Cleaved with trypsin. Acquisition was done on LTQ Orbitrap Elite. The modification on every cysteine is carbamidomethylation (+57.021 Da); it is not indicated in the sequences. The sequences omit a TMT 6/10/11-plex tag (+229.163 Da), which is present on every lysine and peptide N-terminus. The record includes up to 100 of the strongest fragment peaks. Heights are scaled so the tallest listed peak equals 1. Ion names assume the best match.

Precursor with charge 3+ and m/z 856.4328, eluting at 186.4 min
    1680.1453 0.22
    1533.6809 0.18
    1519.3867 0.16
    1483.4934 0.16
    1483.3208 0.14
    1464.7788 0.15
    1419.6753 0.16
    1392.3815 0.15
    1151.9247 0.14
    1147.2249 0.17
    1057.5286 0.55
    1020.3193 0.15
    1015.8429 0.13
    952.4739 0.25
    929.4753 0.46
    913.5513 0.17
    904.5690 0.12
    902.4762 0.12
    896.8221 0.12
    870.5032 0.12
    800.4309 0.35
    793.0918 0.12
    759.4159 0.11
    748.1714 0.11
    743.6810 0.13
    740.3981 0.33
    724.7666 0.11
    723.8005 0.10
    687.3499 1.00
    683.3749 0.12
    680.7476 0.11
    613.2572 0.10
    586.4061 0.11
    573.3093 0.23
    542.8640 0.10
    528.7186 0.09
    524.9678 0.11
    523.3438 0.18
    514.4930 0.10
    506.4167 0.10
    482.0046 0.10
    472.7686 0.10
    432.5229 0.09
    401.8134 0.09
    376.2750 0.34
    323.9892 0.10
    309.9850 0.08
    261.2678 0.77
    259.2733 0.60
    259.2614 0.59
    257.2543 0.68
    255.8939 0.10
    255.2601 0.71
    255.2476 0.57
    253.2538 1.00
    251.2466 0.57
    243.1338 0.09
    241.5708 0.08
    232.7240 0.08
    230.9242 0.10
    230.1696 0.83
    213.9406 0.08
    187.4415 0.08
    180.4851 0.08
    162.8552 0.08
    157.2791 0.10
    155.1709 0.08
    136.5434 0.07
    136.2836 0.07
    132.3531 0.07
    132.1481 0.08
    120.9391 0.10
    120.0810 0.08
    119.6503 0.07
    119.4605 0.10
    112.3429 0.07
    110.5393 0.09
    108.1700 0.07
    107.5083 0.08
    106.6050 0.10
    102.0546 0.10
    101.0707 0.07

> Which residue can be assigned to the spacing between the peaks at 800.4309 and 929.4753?
Gap of 129.0444 observed, consistent with residue mass 129.0426 for glutamate (E).

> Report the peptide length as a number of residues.
18 amino acid residues.

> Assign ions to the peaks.
| m/z | ion |
|---|---|
| 376.2750 | y1 +K |
| 523.3438 | y2 +F |
| 683.3749 | y3 +C |
| 740.3981 | y4 +G |
| 952.4739 | y6 +PD |
| 573.3093 | b3 +DVE |
| 687.3499 | b4 +N |
| 800.4309 | b5 +I |
| 929.4753 | b6 +E |
| 1057.5286 | b7 +Q |
| 101.0707 | imm Q |
| 102.0546 | imm E |
| 120.0810 | imm F |
| 230.1696 | tag ion |

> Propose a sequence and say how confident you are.
DVENIEQIMNSLPDGCFK
Chance of being right: 0.99